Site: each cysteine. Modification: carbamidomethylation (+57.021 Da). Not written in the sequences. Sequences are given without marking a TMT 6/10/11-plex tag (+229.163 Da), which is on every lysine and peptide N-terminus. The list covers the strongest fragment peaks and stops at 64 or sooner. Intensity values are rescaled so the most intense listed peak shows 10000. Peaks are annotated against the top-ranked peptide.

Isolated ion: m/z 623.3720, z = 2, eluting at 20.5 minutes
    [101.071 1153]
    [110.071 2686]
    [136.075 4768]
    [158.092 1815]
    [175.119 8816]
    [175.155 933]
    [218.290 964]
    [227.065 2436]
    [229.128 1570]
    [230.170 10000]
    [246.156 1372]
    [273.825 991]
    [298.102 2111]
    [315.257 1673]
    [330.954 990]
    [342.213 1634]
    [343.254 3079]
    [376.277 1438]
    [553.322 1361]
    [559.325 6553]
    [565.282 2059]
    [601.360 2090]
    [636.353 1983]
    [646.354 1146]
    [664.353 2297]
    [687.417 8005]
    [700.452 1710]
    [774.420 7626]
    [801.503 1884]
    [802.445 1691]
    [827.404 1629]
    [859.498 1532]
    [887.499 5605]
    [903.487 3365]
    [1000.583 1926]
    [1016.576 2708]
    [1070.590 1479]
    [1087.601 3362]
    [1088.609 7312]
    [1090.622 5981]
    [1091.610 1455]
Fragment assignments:
y_1 +R 175.119
y_2 +A 246.156
y_6 687.417
y_7 +D 802.445
y_8 +T 903.487
b_1 +L 343.254
b_3 +TD 559.325
b_4 +S 646.354
b_5 +Q 774.420
b_6 +I 887.499
b_7 +L 1000.583
y_1-NH3 158.092
y_2-NH3 229.128
y_3-NH3 342.213
a_1 315.257
Q immonium 101.071
intact tag 230.170
Best match: LTDSQILAR
Confidence: firm
Elemental formula: C51[13C]4H97N14[15N]O17
Calculated mass: 1244.7291 Da
Matched intensity: 54%
Bond coverage: 8 of 8
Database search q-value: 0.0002
Protein: Replication factor C subunit 2 (RFC2, P53033)
Protein's organism: Gallus gallus

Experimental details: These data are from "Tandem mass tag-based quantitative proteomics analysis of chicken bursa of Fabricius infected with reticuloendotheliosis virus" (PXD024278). The sample material stems from Gallus gallus. The sample was digested using trypsin. Which instrument and fragmentation? Q Exactive Plus and HCD.